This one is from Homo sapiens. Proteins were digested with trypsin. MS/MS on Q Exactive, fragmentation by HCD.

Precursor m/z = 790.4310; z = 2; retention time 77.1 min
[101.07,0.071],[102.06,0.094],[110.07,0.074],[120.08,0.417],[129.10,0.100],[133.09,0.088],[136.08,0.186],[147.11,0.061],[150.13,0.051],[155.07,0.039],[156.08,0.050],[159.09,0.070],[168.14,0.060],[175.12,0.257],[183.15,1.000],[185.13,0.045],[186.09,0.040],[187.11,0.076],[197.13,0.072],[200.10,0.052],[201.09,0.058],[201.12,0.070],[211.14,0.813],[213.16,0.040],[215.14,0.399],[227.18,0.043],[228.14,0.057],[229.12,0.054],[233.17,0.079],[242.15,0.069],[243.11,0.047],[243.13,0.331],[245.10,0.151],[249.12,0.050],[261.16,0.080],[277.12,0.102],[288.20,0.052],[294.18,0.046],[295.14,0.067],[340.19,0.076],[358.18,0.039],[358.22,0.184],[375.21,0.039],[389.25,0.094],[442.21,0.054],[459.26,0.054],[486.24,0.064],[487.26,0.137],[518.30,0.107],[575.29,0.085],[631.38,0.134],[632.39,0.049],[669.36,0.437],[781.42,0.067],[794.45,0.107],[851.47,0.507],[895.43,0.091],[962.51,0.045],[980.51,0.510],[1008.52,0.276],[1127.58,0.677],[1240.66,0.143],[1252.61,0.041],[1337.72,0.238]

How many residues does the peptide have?
A total of 13 residues.

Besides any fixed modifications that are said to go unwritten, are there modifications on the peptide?
The answer is no.

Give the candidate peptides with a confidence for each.
LEPLFEGYIETLR (almost certain, 99%)

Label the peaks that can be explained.
102.06 -> imm. E | 120.08 -> imm. F | 136.08 -> imm. Y | 175.12 -> y1 | 183.15 -> int PL-CO | 211.14 -> int PL | 215.14 -> a2 | 233.17 -> int LF-CO | 243.13 -> b2 | 249.12 -> int FE-CO | 261.16 -> int LF | 277.12 -> int FE | 288.20 -> y2 | 340.19 -> b3 | 358.22 -> int PLF | 389.25 -> y3 | 487.26 -> int EPLF | 518.30 -> y4 | 631.38 -> y5 | 669.36 -> y11^2 | 781.42 -> precursor-H2O^2 | 794.45 -> y6 | 851.47 -> y7 | 962.51 -> y8-H2O | 980.51 -> y8 | 1127.58 -> y9 | 1240.66 -> y10 | 1337.72 -> y11